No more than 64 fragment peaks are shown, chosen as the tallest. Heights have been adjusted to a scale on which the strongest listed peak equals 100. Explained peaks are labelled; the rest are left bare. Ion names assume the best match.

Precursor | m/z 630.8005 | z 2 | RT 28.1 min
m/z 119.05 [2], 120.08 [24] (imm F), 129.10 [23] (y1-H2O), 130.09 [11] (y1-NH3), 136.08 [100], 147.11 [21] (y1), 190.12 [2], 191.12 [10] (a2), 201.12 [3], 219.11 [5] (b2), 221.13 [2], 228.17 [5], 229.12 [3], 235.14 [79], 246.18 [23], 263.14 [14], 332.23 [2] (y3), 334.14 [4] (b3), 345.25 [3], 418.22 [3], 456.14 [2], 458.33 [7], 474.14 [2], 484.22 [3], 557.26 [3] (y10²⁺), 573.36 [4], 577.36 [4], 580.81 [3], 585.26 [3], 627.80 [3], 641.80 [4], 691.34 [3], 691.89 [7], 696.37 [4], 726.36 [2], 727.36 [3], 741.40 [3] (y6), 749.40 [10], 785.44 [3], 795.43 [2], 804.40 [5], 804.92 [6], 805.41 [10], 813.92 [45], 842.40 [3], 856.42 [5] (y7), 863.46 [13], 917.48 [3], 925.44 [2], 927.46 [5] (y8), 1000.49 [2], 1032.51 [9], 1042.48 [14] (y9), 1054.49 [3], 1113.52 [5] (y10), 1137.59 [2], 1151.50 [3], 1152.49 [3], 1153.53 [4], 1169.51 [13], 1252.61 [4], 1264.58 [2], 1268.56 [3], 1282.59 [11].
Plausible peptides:
1. FADADDFFGKK (confidence 99%)
Mods: none
Molecular formula: C59H81N13O18
Theoretical neutral mass: 1259.5823 Da
Share of listed intensity explained: 23%
Backbone bonds with an ion: 7 of 10
From protein: Lipoprotein (Celly_1567, F0R9Q9)
Location: 135-145
Species: Cellulophaga lytica
Neutral mass: 1259.586 Da
Probably mixed in: YVEDNDIVRPDDLVVK, charge 3, m/z 630.33; its peaks: 246.18 [y2], 263.14 [b2], 345.25 [y3], 458.33 [y4], 573.36 [y5], 785.44 [y7]

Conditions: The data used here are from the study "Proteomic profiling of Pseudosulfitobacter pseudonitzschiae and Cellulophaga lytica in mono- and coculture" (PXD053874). Species in the dataset: Cellulophaga lytica and Pseudosulfitobacter pseudonitzschiae. Conditions of this sample: material: cells from agar colonies; medium: RMAR agar (1.2% agar). Protease used: trypsin. These are HCD spectra acquired on Orbitrap Exploris 480.